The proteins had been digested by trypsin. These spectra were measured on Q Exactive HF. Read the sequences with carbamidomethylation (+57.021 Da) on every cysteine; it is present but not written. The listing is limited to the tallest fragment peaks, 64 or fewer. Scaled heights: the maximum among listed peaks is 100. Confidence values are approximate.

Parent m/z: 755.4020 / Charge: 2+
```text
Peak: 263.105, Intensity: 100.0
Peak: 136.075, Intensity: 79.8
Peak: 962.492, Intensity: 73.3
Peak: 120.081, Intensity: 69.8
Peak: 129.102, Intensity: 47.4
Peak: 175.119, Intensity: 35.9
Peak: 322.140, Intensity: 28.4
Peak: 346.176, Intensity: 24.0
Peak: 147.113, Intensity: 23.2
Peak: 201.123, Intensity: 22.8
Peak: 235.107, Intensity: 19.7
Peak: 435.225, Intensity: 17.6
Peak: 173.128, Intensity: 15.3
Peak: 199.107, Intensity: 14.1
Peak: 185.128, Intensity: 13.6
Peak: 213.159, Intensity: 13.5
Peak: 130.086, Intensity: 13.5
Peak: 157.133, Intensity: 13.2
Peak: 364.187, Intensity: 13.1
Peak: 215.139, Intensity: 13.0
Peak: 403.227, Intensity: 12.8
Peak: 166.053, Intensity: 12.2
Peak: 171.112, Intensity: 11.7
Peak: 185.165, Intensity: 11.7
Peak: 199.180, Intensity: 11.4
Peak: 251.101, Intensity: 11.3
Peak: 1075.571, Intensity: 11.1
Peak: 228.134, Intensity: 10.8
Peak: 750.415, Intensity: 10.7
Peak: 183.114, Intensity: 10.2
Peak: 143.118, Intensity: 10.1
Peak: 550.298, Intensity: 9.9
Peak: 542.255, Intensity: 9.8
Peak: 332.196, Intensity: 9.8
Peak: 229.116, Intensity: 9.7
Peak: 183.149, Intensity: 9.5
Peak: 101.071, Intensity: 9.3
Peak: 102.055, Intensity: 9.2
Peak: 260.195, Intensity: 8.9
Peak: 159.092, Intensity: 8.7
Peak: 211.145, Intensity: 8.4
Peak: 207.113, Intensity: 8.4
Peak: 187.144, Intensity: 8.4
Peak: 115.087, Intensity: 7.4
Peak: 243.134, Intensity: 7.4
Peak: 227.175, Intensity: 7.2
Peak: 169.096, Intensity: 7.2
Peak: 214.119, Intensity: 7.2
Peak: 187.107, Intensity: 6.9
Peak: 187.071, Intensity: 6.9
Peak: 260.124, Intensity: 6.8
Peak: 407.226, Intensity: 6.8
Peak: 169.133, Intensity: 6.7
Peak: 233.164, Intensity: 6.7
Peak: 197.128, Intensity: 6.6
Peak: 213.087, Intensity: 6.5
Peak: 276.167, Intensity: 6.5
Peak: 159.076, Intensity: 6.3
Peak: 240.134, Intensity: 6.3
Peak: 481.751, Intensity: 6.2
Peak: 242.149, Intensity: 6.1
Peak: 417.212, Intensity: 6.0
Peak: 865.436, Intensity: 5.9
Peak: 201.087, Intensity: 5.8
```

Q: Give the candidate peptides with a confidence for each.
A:
1) LSYALPN(+0.98)SLFAGQK, 99%

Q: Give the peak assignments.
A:
mz,ion
101.071,immonium Q
120.081,immonium F
129.102,y1-H2O
130.086,y1-NH3
136.075,immonium Y
147.113,y1
157.133,AL-CO internal
173.128,a2
183.114,b2-H2O
183.149,LP-CO internal
185.128,AL internal
201.123,b2
207.113,YA-CO internal
211.145,LP internal
213.087,PN(+0.98) internal
235.107,YA internal
251.101,SY internal
322.140,SYA internal
332.196,y3
346.176,b3-H2O
364.187,b3
403.227,y4
407.226,a4
417.212,b4-H2O
435.225,b4
481.751,y9 2+
550.298,y5
750.415,y7
865.436,y8
962.492,y9
1075.571,y10

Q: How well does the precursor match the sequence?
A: From the calculated m/z, 755.4010, an error of +1.3 ppm follows.